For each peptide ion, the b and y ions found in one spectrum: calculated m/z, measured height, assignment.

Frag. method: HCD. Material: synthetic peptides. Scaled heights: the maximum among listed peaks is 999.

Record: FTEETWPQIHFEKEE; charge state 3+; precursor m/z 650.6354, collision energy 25
<148.060, 15> = y1
<203.103, 33> = y3(2+)
<249.123, 509> = b2
<277.103, 16> = y2
<378.166, 76> = b3
<405.198, 63> = y3
<409.688, 27> = y6(2+)
<466.230, 12> = y7(2+)
<507.209, 75> = b4
<530.259, 27> = y8(2+)
<534.241, 51> = y4
<578.785, 999> = y9(2+)
<608.256, 50> = b5
<671.825, 519> = y10(2+)
<681.309, 91> = y5
<722.349, 471> = y11(2+)
<786.870, 494> = y12(2+)
<794.336, 26> = b6
<818.368, 124> = y6
<851.391, 909> = y13(2+)
<901.915, 291> = y14(2+)
<901.923, 291> = b14(2+)
<931.452, 52> = y7
<1059.510, 31> = y8
<1156.563, 372> = y9
<1342.643, 25> = y10

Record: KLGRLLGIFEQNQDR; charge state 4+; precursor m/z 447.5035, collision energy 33
<175.119, 511> = y1
<190.136, 5> = b5(3+)
<209.606, 18> = y3(2+)
<228.158, 4> = b4(2+)
<242.186, 18> = b2
<266.627, 25> = y4(2+)
<284.700, 12> = b5(2+)
<290.146, 340> = y2
<330.657, 8> = y5(2+)
<341.242, 46> = b6(2+)
<369.753, 297> = b7(2+)
<418.204, 422> = y3
<426.295, 999> = b8(2+)
<455.309, 21> = b4
<499.829, 338> = b9(2+)
<532.247, 448> = y4
<564.350, 165> = b10(2+)
<568.393, 18> = b5
<628.380, 22> = b11(2+)
<660.306, 75> = y5
<681.477, 39> = b6
<685.401, 4> = b12(2+)
<738.498, 151> = b7
<789.349, 13> = y6
<851.583, 154> = b8
<998.651, 30> = b9
<1127.693, 5> = b10

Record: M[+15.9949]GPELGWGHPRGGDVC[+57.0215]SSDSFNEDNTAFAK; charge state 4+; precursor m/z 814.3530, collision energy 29
<147.113, 269> = y1
<205.064, 247> = b2
<218.150, 376> = y2
<365.218, 507> = y3
<431.159, 143> = b4
<436.255, 294> = y4
<488.554, 29> = b14(3+)
<491.216, 49> = b9(2+)
<505.233, 103> = y9(2+)
<537.303, 202> = y5
<544.244, 232> = b5
<574.921, 89> = b16(3+)
<578.767, 65> = y10(2+)
<601.265, 54> = b6
<603.931, 41> = b17(3+)
<632.942, 27> = b18(3+)
<651.346, 330> = y6
<671.284, 306> = b19(3+)
<700.295, 197> = b20(3+)
<732.328, 170> = b14(2+)
<766.373, 733> = y7
<781.862, 252> = b15(2+)
<787.344, 78> = b7
<861.877, 256> = b16(2+)
<885.382, 46> = y24(3+)
<895.416, 663> = y8
<904.389, 126> = y25(3+)
<905.393, 304> = b17(2+)
<940.386, 107> = b26(3+)
<948.909, 146> = b18(2+)
<981.425, 110> = b9
<1006.423, 311> = b19(2+)
<1009.458, 999> = y9
<1036.456, 71> = y29(3+)
<1049.939, 344> = b20(2+)
<1123.473, 105> = b21(2+)
<1156.527, 183> = y10
<1180.495, 49> = b22(2+)
<1243.559, 127> = y11
<1358.586, 81> = y12

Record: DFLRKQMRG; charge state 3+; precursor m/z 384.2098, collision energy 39
<232.140, 107> = y2
<363.181, 167> = y3
<388.221, 259> = y6(2+)
<444.763, 999> = y7(2+)
<491.239, 134> = y4
<518.298, 206> = y8(2+)
<619.334, 267> = y5

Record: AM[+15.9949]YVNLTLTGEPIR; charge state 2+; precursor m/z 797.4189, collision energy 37
<175.119, 211> = y1
<219.080, 999> = b2
<288.203, 13> = y2
<382.143, 463> = b3
<385.256, 523> = y3
<481.212, 49> = b4
<514.298, 34> = y4
<571.320, 222> = y5
<595.254, 13> = b5
<672.367, 332> = y6
<708.339, 22> = b6
<785.452, 307> = y7
<886.499, 662> = y8
<999.583, 296> = y9
<1113.626, 807> = y10
<1212.695, 288> = y11
<1375.758, 289> = y12

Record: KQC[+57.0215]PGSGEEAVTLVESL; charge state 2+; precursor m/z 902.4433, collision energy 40
<132.102, 706> = y1
<219.134, 780> = y2
<257.161, 182> = b2
<417.191, 755> = b3
<422.685, 108> = b8(2+)
<487.206, 296> = b9(2+)
<522.724, 554> = b10(2+)
<571.266, 82> = b5
<572.259, 89> = b11(2+)
<622.782, 313> = b12(2+)
<658.298, 212> = b6
<715.319, 114> = b7
<844.362, 410> = b8
<973.404, 640> = b9
<1044.442, 999> = b10
<1143.510, 224> = b11
<1244.558, 203> = b12

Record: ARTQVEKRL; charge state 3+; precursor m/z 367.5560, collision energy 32
<132.102, 30> = y1
<228.146, 258> = b2
<229.130, 44> = b4(2+)
<288.203, 177> = y2
<329.193, 261> = b3
<416.298, 720> = y3
<437.261, 26> = y7(2+)
<457.252, 999> = b4
<515.312, 25> = y8(2+)
<545.341, 852> = y4
<556.320, 158> = b5
<644.409, 205> = y5
<685.363, 35> = b6

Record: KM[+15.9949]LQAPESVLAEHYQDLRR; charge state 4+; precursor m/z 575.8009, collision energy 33
<175.119, 300> = y1
<195.114, 28> = b3(2+)
<222.656, 359> = y3(2+)
<259.144, 85> = b4(2+)
<276.138, 52> = b2
<294.662, 40> = b5(2+)
<329.842, 7> = y7(3+)
<331.220, 10> = y2
<343.189, 38> = b6(2+)
<344.198, 10> = y5(2+)
<372.856, 10> = y8(3+)
<389.222, 46> = b3
<396.535, 44> = y9(3+)
<407.710, 29> = b7(2+)
<425.730, 50> = y6(2+)
<434.230, 105> = y10(3+)
<444.304, 104> = y3
<451.226, 54> = b8(2+)
<467.253, 18> = y11(3+)
<494.260, 289> = y7(2+)
<496.264, 15> = y12(3+)
<500.760, 13> = b9(2+)
<517.280, 118> = b4
<557.302, 11> = b10(2+)
<558.781, 201> = y8(2+)
<571.629, 169> = y14(3+)
<588.317, 548> = b5
<594.299, 823> = y9(2+)
<595.308, 139> = y15(3+)
<650.841, 999> = y10(2+)
<657.328, 25> = b17(3+)
<657.342, 25> = b12(2+)
<685.370, 15> = b6
<687.390, 12> = y5
<700.376, 248> = y11(2+)
<743.892, 653> = y12(2+)
<808.413, 282> = y13(2+)
<814.413, 70> = b7
<850.453, 15> = y6
<856.939, 226> = y14(2+)
<892.458, 28> = y15(2+)
<901.445, 64> = b8
<928.946, 10> = b16(2+)
<956.487, 14> = y16(2+)
<1000.513, 39> = b9

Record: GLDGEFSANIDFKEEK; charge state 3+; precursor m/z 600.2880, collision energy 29
<147.113, 146> = y1
<171.113, 608> = b2
<276.155, 134> = y2
<286.140, 207> = b3
<340.684, 29> = y5(2+)
<343.161, 38> = b4
<398.198, 15> = y6(2+)
<405.198, 99> = y3
<454.740, 17> = y7(2+)
<472.204, 38> = b5
<511.761, 65> = y8(2+)
<533.293, 152> = y4
<547.280, 155> = y9(2+)
<590.796, 339> = y10(2+)
<664.330, 632> = y11(2+)
<680.361, 214> = y5
<728.851, 127> = y12(2+)
<757.362, 475> = y13(2+)
<795.388, 381> = y6
<814.876, 999> = y14(2+)
<908.472, 164> = y7
<1022.515, 234> = y8
<1093.552, 200> = y9
<1180.584, 257> = y10
<1327.653, 72> = y11

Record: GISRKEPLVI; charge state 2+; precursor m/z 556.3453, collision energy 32
<132.102, 251> = y1
<171.113, 176> = b2
<231.170, 609> = y2
<336.195, 140> = b6(2+)
<384.722, 538> = b7(2+)
<414.246, 100> = b4
<441.264, 977> = b8(2+)
<490.798, 838> = b9(2+)
<542.341, 179> = b5
<671.383, 940> = b6
<768.436, 104> = b7
<854.546, 210> = y7
<881.520, 999> = b8
<941.578, 114> = y8
<980.589, 228> = b9

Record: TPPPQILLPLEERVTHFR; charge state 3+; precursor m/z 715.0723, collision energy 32
<175.119, 103> = y1
<199.108, 212> = b2
<296.160, 58> = b3
<322.187, 10> = y2
<330.185, 9> = y5(2+)
<472.757, 91> = y7(2+)
<560.294, 11> = y4
<634.356, 17> = b6
<642.346, 131> = y10(2+)
<659.362, 19> = y5
<698.888, 74> = y11(2+)
<755.430, 202> = y12(2+)
<811.972, 184> = y13(2+)
<815.464, 12> = y6
<876.002, 106> = y14(2+)
<924.528, 529> = y15(2+)
<944.506, 27> = y7
<973.055, 999> = y16(2+)
<1283.686, 25> = y10

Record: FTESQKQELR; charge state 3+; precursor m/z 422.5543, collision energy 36
<175.119, 453> = y1
<249.123, 71> = b2
<288.203, 814> = y2
<337.203, 80> = y5(2+)
<401.233, 9> = y6(2+)
<417.246, 475> = y3
<444.749, 168> = y7(2+)
<509.270, 74> = y8(2+)
<545.304, 999> = y4
<559.794, 90> = y9(2+)
<673.399, 804> = y5
<801.458, 207> = y6
<888.490, 501> = y7
<1017.532, 31> = y8

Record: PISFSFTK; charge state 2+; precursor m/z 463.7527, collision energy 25
<147.113, 62> = y1
<211.144, 366> = b2
<248.160, 52> = y2
<298.176, 57> = b3
<395.229, 20> = y3
<415.226, 8> = y7(2+)
<445.245, 12> = b4
<482.261, 49> = y4
<532.277, 11> = b5
<629.329, 63> = y5
<679.345, 7> = b6
<716.361, 999> = y6
<780.393, 6> = b7
<829.445, 214> = y7